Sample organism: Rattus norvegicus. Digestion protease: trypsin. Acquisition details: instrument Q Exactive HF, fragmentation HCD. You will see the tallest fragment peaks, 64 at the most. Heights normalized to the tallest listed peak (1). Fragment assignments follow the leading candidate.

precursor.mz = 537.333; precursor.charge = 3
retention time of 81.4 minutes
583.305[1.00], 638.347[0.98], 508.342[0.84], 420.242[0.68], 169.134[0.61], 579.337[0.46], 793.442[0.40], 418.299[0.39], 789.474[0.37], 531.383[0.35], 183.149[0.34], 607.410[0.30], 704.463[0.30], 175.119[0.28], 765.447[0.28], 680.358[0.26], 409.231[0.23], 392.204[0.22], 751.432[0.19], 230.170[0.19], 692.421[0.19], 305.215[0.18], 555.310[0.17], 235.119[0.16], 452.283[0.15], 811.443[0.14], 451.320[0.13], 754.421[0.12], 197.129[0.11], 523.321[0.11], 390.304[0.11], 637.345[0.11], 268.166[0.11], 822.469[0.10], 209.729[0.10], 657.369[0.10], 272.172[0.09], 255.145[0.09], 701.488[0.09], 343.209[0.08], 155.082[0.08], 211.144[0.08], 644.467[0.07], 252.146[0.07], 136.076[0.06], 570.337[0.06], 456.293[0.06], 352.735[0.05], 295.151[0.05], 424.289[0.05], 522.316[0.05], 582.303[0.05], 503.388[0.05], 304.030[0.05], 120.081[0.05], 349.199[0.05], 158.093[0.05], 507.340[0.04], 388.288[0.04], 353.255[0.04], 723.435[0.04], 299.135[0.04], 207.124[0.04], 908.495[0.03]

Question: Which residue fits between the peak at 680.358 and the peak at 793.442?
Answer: A gap of 113.084 fits leucine or isoleucine (L/I), residue mass 113.084.

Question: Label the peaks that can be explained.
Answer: 451.320 y1 +K(tmtpro); 508.342 y2 +G; 607.410 y3 +V; 704.463 y4 +P; 352.735 y4^2; 420.242 b1 +(tmtpro)-D; 583.305 b2 +Y; 680.358 b3 +P; 793.442 b4 +L; 555.310 a2; 765.447 a4; 136.076 Y immonium; 305.215 intact tag

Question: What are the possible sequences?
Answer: (tmtpro)-DYPLIPVGK(tmtpro)
Confidence in the match: very high
Likely also present: (tmtpro)-FADLAPIGLPHR [z=3] - 175.119 y1; 409.231 y3; 522.316 y4; 523.321 b2; 579.337 y5; 638.347 b3; 692.421 y6; 751.432 b4; 789.474 y7; 822.469 b5